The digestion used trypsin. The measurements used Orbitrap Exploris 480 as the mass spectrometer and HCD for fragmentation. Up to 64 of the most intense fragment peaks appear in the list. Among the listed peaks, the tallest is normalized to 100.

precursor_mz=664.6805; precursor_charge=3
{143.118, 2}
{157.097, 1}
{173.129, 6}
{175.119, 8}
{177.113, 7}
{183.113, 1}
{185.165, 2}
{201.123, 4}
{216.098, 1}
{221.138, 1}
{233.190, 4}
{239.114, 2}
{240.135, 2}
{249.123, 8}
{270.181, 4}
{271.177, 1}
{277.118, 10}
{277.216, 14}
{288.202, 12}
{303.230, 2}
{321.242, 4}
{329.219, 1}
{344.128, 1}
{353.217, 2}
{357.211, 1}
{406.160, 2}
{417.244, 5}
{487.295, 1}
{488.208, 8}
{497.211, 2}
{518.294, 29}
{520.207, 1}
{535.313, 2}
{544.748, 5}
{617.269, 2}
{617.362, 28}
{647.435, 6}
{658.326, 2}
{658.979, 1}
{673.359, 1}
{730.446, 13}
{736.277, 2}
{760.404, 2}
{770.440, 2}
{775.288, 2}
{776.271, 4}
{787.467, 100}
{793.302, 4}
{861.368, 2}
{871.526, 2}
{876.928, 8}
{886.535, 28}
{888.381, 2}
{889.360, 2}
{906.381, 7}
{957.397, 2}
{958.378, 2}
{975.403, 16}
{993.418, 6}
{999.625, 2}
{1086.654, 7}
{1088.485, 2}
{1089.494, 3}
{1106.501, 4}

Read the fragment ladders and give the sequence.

For the precursor at m/z 664.6805 in charge state 3+, the neutral mass is 1991.020 Da.

y series, reading in from the C-terminus, initial value water plus a proton (19.018):
y1 175.119: +156.101 = R
y2 288.202: +113.083 = L/I
y3 417.244: +129.042 = E
y4 518.294: +101.050 = T
y5 617.362: +99.068 = V
y6 730.446: +113.084 = L/I
y7 787.467: +57.021 = G
y8 886.535: +99.068 = V
y9 999.625: +113.090 = L/I
y10 1086.654: +87.029 = S
Whole peptide (MH+) minus the last y ion: 905.37 = an unassigned stretch

b ions: N-terminus first, starting mass one proton (1.007):
b2 277.118: +276.111 = a gap consistent with E + F
b3 406.160: +129.042 = E
b4 520.207: +114.047 = N
b6 736.277: +216.070 = a gap consistent with D + T, or E + S
b7 793.302: +57.025 = G
b8 906.381: +113.079 = L/I
b9 993.418: +87.037 = S
b10 1106.501: +113.083 = L/I

Together the steps give {276.111}EN{216.070}GLSLVGLVTELR, with each open stretch written as its mass. L = Leu or Ile.

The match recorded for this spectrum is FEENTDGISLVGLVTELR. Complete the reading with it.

276.111 Da is FE, whose residues add up to 276.111.
216.070 Da is TD, whose residues add up to 216.075.
The whole peptide comes to 1991.021 Da, against 1991.020 measured.

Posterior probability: 0.99
Ions assigned: int(VG) 157.097, int(IS-CO) 173.129, y1+ 175.119, int(IS-H2O) 183.113, int(IS) 201.123, int(NT) 216.098, a2+ 249.123, int(LVG) 270.181, y2-NH3+ 271.177, b2+ 277.118, y2+ 288.202, y6-NH3++ 357.211, b3+ 406.160, y3+ 417.244, y4+ 518.294, b4+ 520.207, y10-NH3++ 535.313, y5+ 617.362, y6+ 730.446, b6+ 736.277, y7-NH3+ 770.440, b7-H2O+ 775.288, b7-NH3+ 776.271, y7+ 787.467, b7+ 793.302, y8+ 886.535, b8-H2O+ 888.381, b8-NH3+ 889.360, b8+ 906.381, b9-H2O+ 975.403, b9+ 993.418, y9+ 999.625, y10+ 1086.654, b10-H2O+ 1088.485, b10+ 1106.501